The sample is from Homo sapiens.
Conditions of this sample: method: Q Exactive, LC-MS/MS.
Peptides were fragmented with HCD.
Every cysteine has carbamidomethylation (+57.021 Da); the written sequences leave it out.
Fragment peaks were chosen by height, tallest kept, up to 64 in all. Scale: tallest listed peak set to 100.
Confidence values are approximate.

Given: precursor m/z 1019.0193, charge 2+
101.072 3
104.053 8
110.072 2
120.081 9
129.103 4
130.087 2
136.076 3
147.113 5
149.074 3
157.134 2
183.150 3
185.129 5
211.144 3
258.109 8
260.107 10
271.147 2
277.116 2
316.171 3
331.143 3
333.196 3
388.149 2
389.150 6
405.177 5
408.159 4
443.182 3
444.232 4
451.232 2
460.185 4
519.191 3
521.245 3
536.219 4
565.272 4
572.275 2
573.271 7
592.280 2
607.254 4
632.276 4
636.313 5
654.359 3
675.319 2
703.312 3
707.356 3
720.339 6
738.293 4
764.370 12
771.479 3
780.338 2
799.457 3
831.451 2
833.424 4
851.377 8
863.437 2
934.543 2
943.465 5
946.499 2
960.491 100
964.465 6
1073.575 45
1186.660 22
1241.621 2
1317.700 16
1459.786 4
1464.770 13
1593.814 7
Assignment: LAMQEFMILPVGAANFRE
Estimated confidence: firm, 99%
PTMs: none; Formula: C92H145N23O25S2; Calculated mass: 2036.0223 Da; Precursor mass error: +0.8 ppm; Matched intensity: 82%; Organism: Homo sapiens; Measured neutral mass: 2036.024 Da; Order not shown by the fragments: L1-A2, F16-E18
Peaks accounted for: 101.072 = imm Q, 104.053 = imm M, 120.081 = imm F, 157.134 = a2, 183.150 = int LP-CO, 185.129 = b2, 211.144 = int LP, 258.109 = int QE, 260.107 = int MQ, 277.116 = int EF, 316.171 = b3, 331.143 = int AMQ, 389.150 = int MQE, 405.177 = int QEF, 408.159 = int EFM, 444.232 = b4, 451.232 = y3, 460.185 = int AMQE, 521.245 = int EFMI, 536.219 = int MQEF, 565.272 = y4, 573.271 = b5, 636.313 = y5, 703.312 = b6-NH3, 707.356 = y6, 720.339 = b6, 764.370 = y7, 851.377 = b7, 863.437 = y8, 943.465 = y9-NH3, 960.491 = y9, 964.465 = b8, 1073.575 = y10, 1186.660 = y11, 1317.700 = y12, 1464.770 = y13, 1593.814 = y14